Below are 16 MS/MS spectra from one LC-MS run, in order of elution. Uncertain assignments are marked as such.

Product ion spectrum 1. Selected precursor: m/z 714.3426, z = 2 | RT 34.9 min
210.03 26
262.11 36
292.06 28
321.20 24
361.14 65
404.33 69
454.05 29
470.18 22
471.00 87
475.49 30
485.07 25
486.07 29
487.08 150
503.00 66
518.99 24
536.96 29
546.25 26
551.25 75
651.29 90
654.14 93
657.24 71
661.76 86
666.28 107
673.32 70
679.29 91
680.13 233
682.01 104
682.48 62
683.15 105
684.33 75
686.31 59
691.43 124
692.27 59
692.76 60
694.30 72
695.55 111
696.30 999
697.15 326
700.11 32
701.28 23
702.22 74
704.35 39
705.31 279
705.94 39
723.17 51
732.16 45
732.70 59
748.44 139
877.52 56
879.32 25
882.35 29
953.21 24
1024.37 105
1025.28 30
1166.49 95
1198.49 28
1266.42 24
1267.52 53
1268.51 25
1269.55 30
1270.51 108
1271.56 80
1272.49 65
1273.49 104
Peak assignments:
262.11	y2
551.25	y4
680.13	y5
882.35	y7
1024.37	y9
404.33	b1
546.25	b3
748.44	b5
877.52	b6
1166.49	b8
705.31	prec-H2O^2+
1025.28	y9 isotope
Candidate peptides:
- [+304.2071]-VAASDEC[+57.0215]ESR: almost certain, 99%
Elemental formula: C50[13C]7H95N15[15N]2O23S; Monoisotopic mass: 1426.6683 Da; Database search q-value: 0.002; Protein's organism: Streptomyces formicae; Precursor neutral mass: 1426.671 Da

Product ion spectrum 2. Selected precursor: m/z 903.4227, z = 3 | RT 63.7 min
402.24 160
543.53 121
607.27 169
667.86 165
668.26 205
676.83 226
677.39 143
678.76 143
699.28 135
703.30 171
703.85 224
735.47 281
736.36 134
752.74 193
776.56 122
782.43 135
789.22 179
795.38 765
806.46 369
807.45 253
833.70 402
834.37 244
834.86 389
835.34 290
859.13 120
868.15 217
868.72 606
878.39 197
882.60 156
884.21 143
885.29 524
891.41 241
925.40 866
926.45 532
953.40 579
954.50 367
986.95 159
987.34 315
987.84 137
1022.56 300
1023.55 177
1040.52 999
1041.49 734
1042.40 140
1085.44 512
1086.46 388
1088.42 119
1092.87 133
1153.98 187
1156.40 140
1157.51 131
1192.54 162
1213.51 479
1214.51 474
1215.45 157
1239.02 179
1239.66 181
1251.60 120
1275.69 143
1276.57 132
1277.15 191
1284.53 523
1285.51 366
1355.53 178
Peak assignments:
402.24	y4
699.28	y6
925.40	y8
1085.44	y9
1156.40	y10
1213.51	y11
607.27	y11^2+
1284.53	y12
1355.53	y13
678.76	y13^2+
834.37	y16^2+
987.34	y19^2+
1088.42	y21^2+
735.47	b4
806.46	b5
953.40	b6
1040.52	b7
1251.60	b9
776.56	b13^2+
1153.98	b19^2+
1239.02	b21^2+
703.30	b11-H2O^2+
736.36	b4 isotope
926.45	y8 isotope
954.50	b6 isotope
1041.49	b7 isotope
1086.46	y9 isotope
1285.51	y12 isotope
Candidate peptides:
- [+304.2071]-LDSDAFSPNTAAGAC[+57.0215]PEC[+57.0215]HGLGR as its M+1 isotope: highly likely, 95%
Elemental formula: C106[13C]7H176N32[15N]2O39S2; Monoisotopic mass: 2706.2451 Da; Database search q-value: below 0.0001; Precursor neutral mass: 2707.246 Da (M+1 peak)

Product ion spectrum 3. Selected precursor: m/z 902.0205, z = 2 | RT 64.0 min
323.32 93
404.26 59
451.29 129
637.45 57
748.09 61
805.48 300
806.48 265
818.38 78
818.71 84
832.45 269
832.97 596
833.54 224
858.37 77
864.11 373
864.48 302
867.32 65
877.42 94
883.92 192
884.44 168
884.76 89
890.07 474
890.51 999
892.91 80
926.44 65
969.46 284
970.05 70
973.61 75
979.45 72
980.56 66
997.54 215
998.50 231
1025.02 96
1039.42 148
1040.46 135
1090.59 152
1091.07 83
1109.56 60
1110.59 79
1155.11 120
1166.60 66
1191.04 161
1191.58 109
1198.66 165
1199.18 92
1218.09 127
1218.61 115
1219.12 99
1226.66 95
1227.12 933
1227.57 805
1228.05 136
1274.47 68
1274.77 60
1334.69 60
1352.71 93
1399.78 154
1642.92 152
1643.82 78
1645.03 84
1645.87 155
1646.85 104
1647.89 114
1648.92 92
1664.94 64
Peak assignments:
451.29	y1
637.45	y3
805.48	y5
1110.59	y8
404.26	b1
926.44	b6
997.54	b7
858.37	y6-H2O
979.45	b7-H2O
1334.69	b11-NH3
Candidate peptides:
- [+304.2071]-VSNSFSAPASVK[+304.2071] as its M+1 isotope: more likely than not, 80%
Precursor neutral mass: 1802.026 Da (M+1 peak)

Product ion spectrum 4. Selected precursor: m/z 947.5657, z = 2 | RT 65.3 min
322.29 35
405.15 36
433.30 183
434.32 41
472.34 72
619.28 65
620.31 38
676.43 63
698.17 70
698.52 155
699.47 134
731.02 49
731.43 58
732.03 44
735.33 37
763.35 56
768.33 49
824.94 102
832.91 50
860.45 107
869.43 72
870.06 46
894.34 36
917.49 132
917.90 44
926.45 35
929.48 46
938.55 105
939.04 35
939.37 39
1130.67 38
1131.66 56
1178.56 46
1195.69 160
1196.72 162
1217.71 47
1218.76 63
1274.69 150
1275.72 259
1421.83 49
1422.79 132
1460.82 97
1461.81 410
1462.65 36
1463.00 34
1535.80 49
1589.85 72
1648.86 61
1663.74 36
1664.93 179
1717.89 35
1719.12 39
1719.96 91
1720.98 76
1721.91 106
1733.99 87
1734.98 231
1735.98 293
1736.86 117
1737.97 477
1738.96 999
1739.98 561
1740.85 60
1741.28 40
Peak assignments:
472.34	y4
698.52	y6
1130.67	y7
1217.71	y8
1460.82	y10
731.02	y10^2+
433.30	b1
619.28	b2
676.43	b3
763.35	b4
1195.69	b5
1421.83	b7
824.94	b9^2+
860.45	b10^2+
1275.72	b6-NH3
405.15	a1
735.33	a4
1274.69	y9 or b6-H2O
434.32	b1 isotope
Candidate peptides:
- [+304.2071]-QWGSK[+304.2071]PELIAR as its M+1 isotope: almost certain, 99%
Elemental formula: C74[13C]14H143N19[15N]4O22; Monoisotopic mass: 1892.1129 Da; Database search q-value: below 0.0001; Protein's organism: Streptomyces formicae; Precursor neutral mass: 1893.117 Da (M+1 peak)

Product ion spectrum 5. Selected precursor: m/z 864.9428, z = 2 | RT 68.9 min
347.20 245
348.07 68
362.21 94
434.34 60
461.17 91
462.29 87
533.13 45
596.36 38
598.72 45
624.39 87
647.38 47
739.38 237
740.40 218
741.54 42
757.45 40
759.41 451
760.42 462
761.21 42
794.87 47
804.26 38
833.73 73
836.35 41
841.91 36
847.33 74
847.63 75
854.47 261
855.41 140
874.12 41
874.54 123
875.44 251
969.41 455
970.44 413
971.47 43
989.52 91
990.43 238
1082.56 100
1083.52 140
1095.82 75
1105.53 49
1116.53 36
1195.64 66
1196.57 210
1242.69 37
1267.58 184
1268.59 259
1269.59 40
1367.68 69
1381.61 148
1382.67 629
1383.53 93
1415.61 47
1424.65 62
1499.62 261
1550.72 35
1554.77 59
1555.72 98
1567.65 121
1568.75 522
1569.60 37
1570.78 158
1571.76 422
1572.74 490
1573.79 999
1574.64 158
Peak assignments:
347.20	y3
533.13	y5
759.41	y7
874.54	y8
989.52	y9
1267.58	y11
362.21	b1
461.17	b2
624.39	b3
739.38	b4
854.47	b5
969.41	b6
1082.56	b7
1195.64	b8
1381.61	b10
836.35	b5-H2O
596.36	a3
Candidate peptides:
- [+304.2071]-GVYDDDLLADTAR as its M+1 isotope: almost certain, 99%
Elemental formula: C68[13C]7H119N17[15N]2O27; Monoisotopic mass: 1726.8698 Da; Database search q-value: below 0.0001; Protein's organism: Streptomyces formicae; Precursor neutral mass: 1727.871 Da (M+1 peak)

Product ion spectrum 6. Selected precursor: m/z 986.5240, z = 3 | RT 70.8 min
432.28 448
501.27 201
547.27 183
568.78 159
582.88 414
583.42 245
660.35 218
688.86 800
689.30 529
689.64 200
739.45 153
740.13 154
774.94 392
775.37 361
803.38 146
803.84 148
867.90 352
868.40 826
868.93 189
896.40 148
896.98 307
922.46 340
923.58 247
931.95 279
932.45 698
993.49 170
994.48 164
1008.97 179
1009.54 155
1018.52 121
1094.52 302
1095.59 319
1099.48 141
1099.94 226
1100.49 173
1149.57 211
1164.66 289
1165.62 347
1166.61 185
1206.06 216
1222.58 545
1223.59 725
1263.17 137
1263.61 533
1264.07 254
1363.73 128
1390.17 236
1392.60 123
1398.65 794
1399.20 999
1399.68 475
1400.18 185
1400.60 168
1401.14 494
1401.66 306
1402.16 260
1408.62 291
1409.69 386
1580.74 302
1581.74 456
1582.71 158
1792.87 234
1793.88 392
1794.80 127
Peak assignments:
432.28	y4
547.27	y5
660.35	y6
922.46	y8
993.49	y9
1094.52	y10
1165.62	y11
583.42	y11^2+
1222.58	y12
1408.62	y14
1580.74	y16
1792.87	y18
501.27	b3^2+
1164.66	b4
582.88	b4^2+
688.86	b6^2+
739.45	b7^2+
774.94	b8^2+
803.38	b9^2+
868.40	b10^2+
896.40	b11^2+
932.45	b12^2+
1018.52	b14^2+
1099.94	b15^2+
1149.57	b16^2+
1206.06	b17^2+
1263.61	b18^2+
1008.97	b14-H2O^2+
923.58	y8 isotope
1166.61	y11 isotope
Candidate peptides:
- [+304.2071]-K[+304.2071]YTYPDTAGEGATAYVIDTGVR as its M+1 isotope: almost certain, 99%
Elemental formula: C120[13C]14H208N28[15N]4O42; Monoisotopic mass: 2955.5475 Da; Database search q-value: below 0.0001; Protein's organism: Streptomyces formicae; Precursor neutral mass: 2956.550 Da (M+1 peak)

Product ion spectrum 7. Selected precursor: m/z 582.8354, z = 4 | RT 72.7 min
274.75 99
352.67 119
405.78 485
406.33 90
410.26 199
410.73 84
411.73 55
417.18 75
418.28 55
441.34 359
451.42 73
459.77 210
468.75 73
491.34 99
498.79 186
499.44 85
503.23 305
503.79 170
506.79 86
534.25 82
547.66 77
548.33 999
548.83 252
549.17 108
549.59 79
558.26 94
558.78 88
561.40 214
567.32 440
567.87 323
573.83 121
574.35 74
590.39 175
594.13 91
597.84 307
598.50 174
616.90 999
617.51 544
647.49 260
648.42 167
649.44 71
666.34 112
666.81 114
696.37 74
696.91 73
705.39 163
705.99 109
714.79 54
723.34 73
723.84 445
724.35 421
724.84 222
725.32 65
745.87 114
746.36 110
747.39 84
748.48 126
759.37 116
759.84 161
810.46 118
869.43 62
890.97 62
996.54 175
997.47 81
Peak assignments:
451.42	y1
274.75	y2^2+
410.26	y4^2+
459.77	y5^2+
503.23	y6^2+
567.32	y7^2+
616.90	y8^2+
666.81	y9^2+
723.84	y10^2+
759.84	y11^2+
506.79	y11^3+
869.43	y13^2+
491.34	b2
590.39	b3
647.49	b4
810.46	b5
996.54	b7
597.84	b9^2+
705.39	b11^2+
696.37	b11-H2O^2+
548.33	y2 or b8^2+
997.47	b7 isotope
Candidate peptides:
- [+304.2071]-SVVGYADVVQSVDRPK[+304.2071] as its M+1 isotope: almost certain, 99%
Elemental formula: C91[13C]14H173N23[15N]4O31; Monoisotopic mass: 2326.3142 Da; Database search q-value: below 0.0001; Protein's organism: Streptomyces formicae; Precursor neutral mass: 2327.312 Da (M+1 peak)

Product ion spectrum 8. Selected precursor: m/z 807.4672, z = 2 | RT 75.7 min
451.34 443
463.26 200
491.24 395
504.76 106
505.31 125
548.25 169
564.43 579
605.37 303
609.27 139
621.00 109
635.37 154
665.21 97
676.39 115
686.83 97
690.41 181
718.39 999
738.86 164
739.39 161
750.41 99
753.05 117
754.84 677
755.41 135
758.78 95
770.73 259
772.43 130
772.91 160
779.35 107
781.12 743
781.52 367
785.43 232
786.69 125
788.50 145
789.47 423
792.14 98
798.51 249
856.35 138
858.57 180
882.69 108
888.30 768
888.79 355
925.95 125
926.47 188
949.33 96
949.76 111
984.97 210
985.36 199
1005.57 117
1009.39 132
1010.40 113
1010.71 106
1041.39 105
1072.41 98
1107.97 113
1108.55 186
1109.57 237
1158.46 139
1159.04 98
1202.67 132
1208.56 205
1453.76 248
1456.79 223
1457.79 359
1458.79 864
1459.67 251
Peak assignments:
609.27	y5
1009.39	y9
1108.55	y10
505.31	b2
788.50	b5
Candidate peptides:
- [+304.2071]-TVVALSEYGITR as its M+1 isotope: about even, 40%
Precursor neutral mass: 1612.920 Da (M+1 peak)

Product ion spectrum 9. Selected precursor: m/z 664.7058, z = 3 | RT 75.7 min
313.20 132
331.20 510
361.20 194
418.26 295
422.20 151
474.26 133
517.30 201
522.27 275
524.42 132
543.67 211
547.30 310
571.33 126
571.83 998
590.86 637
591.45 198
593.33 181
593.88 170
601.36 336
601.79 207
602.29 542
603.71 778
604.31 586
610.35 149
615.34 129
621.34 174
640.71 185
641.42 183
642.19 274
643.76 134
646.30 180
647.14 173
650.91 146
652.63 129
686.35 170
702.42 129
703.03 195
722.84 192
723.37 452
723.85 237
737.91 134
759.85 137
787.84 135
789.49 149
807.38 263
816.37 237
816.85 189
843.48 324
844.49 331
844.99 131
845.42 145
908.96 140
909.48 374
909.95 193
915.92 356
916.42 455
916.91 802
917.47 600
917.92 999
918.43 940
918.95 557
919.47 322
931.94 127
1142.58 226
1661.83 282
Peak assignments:
331.20	y2
517.30	y4
646.30	y13^2+
723.37	y15^2+
787.84	y16^2+
418.26	b1
547.30	b2
843.48	b6
524.42	b8^2+
702.42	b12^2+
737.91	b13^2+
909.48	b16^2+
313.20	y2-H2O
571.33	y5-NH3
641.42	y6-H2O
601.36	b10-H2O^2+ or y12-H2O^2+
610.35	y12^2+ or b10^2+
Candidate peptides:
- [+304.2071]-IEPGAAFGATLAAADRR as its M+1 isotope: highly likely, 90%
Elemental formula: C81[13C]7H144N24[15N]2O26; Monoisotopic mass: 1990.0921 Da; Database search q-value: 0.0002; Protein's organism: Streptomyces formicae; Precursor neutral mass: 1991.096 Da (M+1 peak)

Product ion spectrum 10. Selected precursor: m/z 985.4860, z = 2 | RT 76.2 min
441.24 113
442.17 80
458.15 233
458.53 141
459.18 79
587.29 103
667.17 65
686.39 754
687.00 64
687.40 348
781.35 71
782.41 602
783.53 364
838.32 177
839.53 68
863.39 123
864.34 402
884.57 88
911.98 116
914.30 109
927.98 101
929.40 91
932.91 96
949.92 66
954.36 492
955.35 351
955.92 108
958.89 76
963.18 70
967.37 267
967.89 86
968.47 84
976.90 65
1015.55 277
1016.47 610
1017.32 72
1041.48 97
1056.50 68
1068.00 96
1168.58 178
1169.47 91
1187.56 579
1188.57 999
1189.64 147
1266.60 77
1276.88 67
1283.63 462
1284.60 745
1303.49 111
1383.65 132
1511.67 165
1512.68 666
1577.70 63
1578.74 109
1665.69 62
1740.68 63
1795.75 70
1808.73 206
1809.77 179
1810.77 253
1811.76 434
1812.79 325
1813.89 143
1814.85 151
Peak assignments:
587.29	y4
686.39	y5
1015.55	y8
1187.56	y10
1577.70	y13
782.41	b4
954.36	b6
1168.58	b8
1283.63	b9
1511.67	b11
441.24	y3-NH3
1266.60	b9-NH3
458.15	y3 or y7^2+
783.53	b4 isotope
955.35	b6 isotope
1169.47	b8 isotope
Candidate peptides:
- [+304.2071]-SFQDGDTIDVEPWR as its M+1 isotope: almost certain, 99%
Elemental formula: C81[13C]7H130N20[15N]2O29; Monoisotopic mass: 1967.9550 Da; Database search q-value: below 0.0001; Protein's organism: Streptomyces formicae; Precursor neutral mass: 1968.957 Da (M+1 peak)

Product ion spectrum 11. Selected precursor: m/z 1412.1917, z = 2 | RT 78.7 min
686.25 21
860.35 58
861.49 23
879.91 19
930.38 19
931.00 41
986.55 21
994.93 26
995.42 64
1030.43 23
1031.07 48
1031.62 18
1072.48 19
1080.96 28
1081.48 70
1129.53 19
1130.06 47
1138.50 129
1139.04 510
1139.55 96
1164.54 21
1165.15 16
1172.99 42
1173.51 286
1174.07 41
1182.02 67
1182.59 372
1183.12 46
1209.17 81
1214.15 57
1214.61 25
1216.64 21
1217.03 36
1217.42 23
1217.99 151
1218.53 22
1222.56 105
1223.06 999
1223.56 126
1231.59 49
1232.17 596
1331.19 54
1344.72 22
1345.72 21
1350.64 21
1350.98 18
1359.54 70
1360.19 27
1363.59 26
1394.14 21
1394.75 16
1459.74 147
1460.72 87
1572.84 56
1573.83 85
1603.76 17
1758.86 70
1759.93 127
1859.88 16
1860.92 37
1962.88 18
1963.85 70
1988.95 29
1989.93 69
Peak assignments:
1363.59	y13
1139.04	y21^2+
860.35	b5
1216.64	b8
1344.72	b9
1459.74	b10
1572.84	b11
1758.86	b12
1859.88	b13
1988.95	b14
1138.50	b17^2+
1222.56	b19-H2O^2+
1173.51	b18-NH3^2+ or b18-H2O^2+
861.49	b5 isotope
1460.72	b10 isotope
Candidate peptides:
- [+304.2071]-QIQADRAEQDLWTEATDSVPTGS as its M+1 isotope: highly likely, 90%
Elemental formula: C113[13C]7H189N31[15N]2O45; Monoisotopic mass: 2821.3691 Da; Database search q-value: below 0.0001; Protein's organism: Streptomyces formicae; Precursor neutral mass: 2822.369 Da (M+1 peak)

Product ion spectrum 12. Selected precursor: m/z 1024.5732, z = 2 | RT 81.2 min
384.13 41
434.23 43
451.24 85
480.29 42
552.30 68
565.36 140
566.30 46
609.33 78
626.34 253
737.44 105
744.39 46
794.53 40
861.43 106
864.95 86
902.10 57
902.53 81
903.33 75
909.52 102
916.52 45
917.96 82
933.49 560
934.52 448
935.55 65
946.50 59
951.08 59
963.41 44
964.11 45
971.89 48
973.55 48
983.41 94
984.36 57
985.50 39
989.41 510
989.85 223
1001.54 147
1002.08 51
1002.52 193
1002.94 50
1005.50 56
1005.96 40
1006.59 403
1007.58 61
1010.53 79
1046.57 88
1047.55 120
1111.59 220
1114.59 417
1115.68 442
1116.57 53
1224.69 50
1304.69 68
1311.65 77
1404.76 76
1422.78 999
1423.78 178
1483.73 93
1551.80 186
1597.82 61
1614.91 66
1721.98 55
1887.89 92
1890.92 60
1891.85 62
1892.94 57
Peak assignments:
451.24	y1
565.36	y2
737.44	y4
933.49	y6
1046.57	y7
744.39	b3
902.53	b5
1001.54	b6
1114.59	b7
916.52	y6-NH3
983.41	b6-H2O
973.55	a6
566.30	y2 isotope
984.36	b6-H2O isotope
Candidate peptides:
- [+304.2071]-EYFGTVIPVGDNK[+304.2071] as its M+1 isotope: almost certain, 98%
Elemental formula: C82[13C]14H149N17[15N]4O27; Monoisotopic mass: 2046.1283 Da; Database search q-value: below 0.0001; Precursor neutral mass: 2047.132 Da (M+1 peak)

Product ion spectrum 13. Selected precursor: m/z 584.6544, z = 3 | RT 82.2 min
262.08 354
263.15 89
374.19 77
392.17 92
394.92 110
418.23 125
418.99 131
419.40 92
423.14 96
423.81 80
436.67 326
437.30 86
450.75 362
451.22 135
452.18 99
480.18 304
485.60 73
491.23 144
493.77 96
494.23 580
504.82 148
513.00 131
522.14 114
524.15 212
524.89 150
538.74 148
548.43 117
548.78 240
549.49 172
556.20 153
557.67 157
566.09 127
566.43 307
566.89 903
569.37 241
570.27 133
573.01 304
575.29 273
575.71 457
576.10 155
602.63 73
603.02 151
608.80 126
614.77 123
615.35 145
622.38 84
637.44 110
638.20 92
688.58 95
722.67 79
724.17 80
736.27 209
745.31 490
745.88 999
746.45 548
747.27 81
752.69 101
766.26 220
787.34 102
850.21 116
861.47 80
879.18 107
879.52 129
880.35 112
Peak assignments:
262.08	y2
524.15	y4
637.44	y5
766.26	y6
879.52	y7
436.67	b5^2+
745.88	b10^2+
557.67	b7^2+ or y9^2+
Candidate peptides:
- [+304.2071]-GIYPHLELFDSR as its M+1 isotope: highly likely, 95%
Elemental formula: C75[13C]7H124N18[15N]2O22; Monoisotopic mass: 1749.9375 Da; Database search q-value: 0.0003; Precursor neutral mass: 1750.941 Da (M+1 peak)

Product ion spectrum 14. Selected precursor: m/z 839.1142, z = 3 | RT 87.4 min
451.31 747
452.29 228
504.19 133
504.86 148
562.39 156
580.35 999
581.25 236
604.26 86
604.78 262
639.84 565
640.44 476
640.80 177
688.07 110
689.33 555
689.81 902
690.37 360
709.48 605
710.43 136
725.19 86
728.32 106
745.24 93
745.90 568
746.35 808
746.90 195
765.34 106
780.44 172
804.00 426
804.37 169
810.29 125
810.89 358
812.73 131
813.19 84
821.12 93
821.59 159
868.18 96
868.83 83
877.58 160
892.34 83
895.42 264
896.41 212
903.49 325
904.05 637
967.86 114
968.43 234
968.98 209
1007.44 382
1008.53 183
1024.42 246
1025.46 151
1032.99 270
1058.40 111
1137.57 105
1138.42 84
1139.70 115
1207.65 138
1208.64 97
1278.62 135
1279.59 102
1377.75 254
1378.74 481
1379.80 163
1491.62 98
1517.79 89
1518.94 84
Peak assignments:
451.31	y1
580.35	y2
709.48	y3
895.42	y5
1024.42	y6
1137.57	y7
804.00	y12^2+
1207.65	b8
604.78	b8^2+
1278.62	b9
639.84	b9^2+
1377.75	b10
689.81	b10^2+
746.35	b11^2+
810.89	b12^2+
903.49	b14^2+
968.43	b15^2+
1032.99	b16^2+
562.39	y2-H2O
780.44	y4 or b4
868.18	y13^2+ or b13^2+
1007.44	b6 or y6-NH3
452.29	y1 isotope
581.25	y2 isotope
710.43	y3 isotope
1025.46	y6 isotope
1138.42	y7 isotope
1208.64	b8 isotope
1279.59	b9 isotope
Candidate peptides:
- [+304.2071]-LSM[+15.9949]QQVAEAVIEDAEEK[+304.2071] as its M+1 isotope: almost certain, 98%
Elemental formula: C95[13C]14H182N22[15N]4O38S; Monoisotopic mass: 2513.3180 Da; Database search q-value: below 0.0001; Protein's organism: Streptomyces formicae; Precursor neutral mass: 2514.321 Da (M+1 peak)

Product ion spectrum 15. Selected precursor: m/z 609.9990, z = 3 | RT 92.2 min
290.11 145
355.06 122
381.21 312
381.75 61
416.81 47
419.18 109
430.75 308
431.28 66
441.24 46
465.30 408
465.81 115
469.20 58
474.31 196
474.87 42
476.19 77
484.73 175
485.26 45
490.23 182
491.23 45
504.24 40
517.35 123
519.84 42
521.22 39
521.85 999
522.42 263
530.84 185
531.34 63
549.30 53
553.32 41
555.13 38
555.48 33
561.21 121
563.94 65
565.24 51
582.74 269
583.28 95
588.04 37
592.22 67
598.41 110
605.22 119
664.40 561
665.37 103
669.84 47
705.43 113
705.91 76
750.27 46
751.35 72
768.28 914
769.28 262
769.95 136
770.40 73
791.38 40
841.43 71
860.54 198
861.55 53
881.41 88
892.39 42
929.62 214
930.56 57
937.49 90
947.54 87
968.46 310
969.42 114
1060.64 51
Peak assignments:
290.11	y2
419.18	y3
490.23	y4
605.22	y5
768.28	y6
881.41	y7
441.24	y7^2+
968.46	y8
484.73	y8^2+
582.74	y10^2+
517.35	b2
664.40	b3
381.21	b4^2+
860.54	b5
430.75	b5^2+
947.54	b6
474.31	b6^2+
1060.64	b7
530.84	b7^2+
669.84	b9^2+
705.43	b10^2+
769.95	b11^2+
750.27	y6-H2O
465.30	b6-H2O^2+
521.85	b7-H2O^2+
491.23	y4 isotope
665.37	b3 isotope
769.28	y6 isotope
861.55	b5 isotope
969.42	y8 isotope
Candidate peptides:
- [+304.2071]-IVFPVSIYDAEN[+0.9840]R: almost certain, 99%
Elemental formula: C78[13C]7H131N17[15N]2O25; Monoisotopic mass: 1826.9739 Da; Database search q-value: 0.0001; Precursor neutral mass: 1826.975 Da

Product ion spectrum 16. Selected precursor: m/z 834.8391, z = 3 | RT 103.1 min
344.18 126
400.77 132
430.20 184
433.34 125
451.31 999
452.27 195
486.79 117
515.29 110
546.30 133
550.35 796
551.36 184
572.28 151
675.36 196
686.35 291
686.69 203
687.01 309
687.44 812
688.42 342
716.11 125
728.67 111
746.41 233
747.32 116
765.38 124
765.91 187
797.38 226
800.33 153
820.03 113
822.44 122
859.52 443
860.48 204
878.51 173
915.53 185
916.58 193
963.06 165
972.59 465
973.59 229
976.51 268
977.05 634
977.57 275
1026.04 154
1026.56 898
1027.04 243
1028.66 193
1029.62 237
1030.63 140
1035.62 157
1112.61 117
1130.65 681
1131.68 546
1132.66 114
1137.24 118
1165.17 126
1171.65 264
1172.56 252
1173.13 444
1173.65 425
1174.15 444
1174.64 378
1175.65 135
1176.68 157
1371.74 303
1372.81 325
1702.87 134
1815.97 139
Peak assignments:
451.31	y1
550.35	y2
687.44	y3
344.18	y3^2+
400.77	y4^2+
915.53	y5
1028.66	y6
1175.65	y7
1371.74	y9
686.35	y9^2+
765.91	y11^2+
822.44	y12^2+
878.51	y13^2+
546.30	b2
675.36	b3
746.41	b4
859.52	b5
972.59	b6
486.79	b6^2+
1029.62	b7
1130.65	b8
977.05	b15^2+
1026.56	b16^2+
1112.61	b8-H2O
433.34	b1 or y1-H2O
515.29	b7^2+ or y6^2+
452.27	y1 isotope
551.36	y2 isotope
688.42	y3 isotope
747.32	b4 isotope
860.48	b5 isotope
973.59	b6 isotope
1030.63	b7 isotope
1131.68	b8 isotope
1372.81	y9 isotope
Candidate peptides:
- [+304.2071]-QIEALLGTPVFLDLHVK[+304.2071] as its M+1 isotope: almost certain, 99%
Elemental formula: C105[13C]14H195N23[15N]4O30; Monoisotopic mass: 2500.4914 Da; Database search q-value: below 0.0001; Protein's organism: Streptomyces formicae; Precursor neutral mass: 2501.495 Da (M+1 peak)

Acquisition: The biological material was derived from Streptomyces formicae. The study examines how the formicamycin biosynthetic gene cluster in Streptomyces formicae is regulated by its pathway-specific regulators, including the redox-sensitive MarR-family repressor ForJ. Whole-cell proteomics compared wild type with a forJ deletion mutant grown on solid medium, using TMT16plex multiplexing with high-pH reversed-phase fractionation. Sample details: material: whole-cell biomass; medium: SFM agar; time: 5 days growth. The proteins were cleaved with trypsin. Instrument: Orbitrap Eclipse; fragmentation: CID. Fragment masses are of low resolution, good to about 0.5 m/z.